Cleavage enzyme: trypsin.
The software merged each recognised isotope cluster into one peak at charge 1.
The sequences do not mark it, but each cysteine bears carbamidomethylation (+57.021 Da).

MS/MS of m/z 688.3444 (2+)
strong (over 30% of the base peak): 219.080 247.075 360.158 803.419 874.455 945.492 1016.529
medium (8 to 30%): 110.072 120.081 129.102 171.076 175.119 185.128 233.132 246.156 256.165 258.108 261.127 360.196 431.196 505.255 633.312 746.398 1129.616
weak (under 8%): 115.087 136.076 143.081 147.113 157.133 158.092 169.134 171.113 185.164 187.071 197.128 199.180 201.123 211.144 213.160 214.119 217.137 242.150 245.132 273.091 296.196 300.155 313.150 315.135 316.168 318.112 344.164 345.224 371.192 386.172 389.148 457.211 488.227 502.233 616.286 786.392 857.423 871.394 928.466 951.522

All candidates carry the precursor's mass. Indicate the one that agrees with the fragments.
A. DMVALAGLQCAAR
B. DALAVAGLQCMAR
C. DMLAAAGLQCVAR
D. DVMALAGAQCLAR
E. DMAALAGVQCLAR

C
Compare the matched b and y ions: 4 for A, 5 for B, 15 for C, 3 for D and 11 for E.

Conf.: confident, 99%
Labelled peaks: 175.12 (y1), 246.16 (y2), 345.22 (y3), 505.26 (y4), 633.31 (y5), 746.40 (y6), 803.42 (y7), 874.46 (y8), 945.49 (y9), 1016.53 (y10), 1129.62 (y11), 247.08 (b2), 360.16 (b3), 431.20 (b4), 502.23 (b5), 158.09 (y1-NH3), 488.23 (y4-NH3), 616.29 (y5-NH3), 786.39 (y7-NH3), 857.42 (y8-NH3), 928.47 (y9-NH3), 219.08 (a2), 115.09 (int AA-CO), 143.08 (int AA), 157.13 (int LA-CO), 171.11 (int GL), 185.13 (int LA), 214.12 (int AAA), 217.14 (int ML-CO), 242.15 (int LQ), 245.13 (int ML), 256.17 (int LAA), 316.17 (int MLA)